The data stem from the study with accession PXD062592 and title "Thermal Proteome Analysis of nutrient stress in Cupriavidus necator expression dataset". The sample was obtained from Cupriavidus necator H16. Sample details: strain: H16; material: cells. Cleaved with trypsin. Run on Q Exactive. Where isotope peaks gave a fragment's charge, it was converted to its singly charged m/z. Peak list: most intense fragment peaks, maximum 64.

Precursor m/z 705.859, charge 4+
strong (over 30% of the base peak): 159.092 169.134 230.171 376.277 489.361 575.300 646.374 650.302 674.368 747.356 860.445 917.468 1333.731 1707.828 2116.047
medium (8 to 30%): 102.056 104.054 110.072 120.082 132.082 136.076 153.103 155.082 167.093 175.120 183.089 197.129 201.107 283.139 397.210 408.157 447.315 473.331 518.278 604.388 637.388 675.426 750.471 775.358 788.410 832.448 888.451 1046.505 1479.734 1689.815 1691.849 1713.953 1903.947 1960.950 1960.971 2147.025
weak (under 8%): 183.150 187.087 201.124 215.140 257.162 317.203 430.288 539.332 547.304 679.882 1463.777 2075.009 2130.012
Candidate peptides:
1) [+229.1629]-SGGSGVWGPVPMPANAALNDADLK[+229.1629] plus a potassium ion in place of a proton (+37.956 Da), site not determined (90%)
Protein match: C-type cytochrome (H16_A3570, Q0K5U3) | Residues: 72-95 | Neutral mass: 2819.407 Da
Annotated peaks: 104.054 Imm-M; 155.082 internal-GP; 159.092 Imm-W; 169.134 internal-PV-28; 197.129 internal-PV; 230.171 intact tag; 283.139 internal-PAN; 317.203 b1; 376.277 y1; 489.361 y2; 518.278 b4; 547.304 a5; 575.300 b5; 604.388 y3; 646.374 a6; 674.368 b6; 675.426 y4; 832.448 a7; 860.445 b7; 917.468 b8; 1479.734 y12; 1689.815 y14-18; 1707.828 y14; 1903.947 y16; 1960.971 y17; 2130.012 y18-17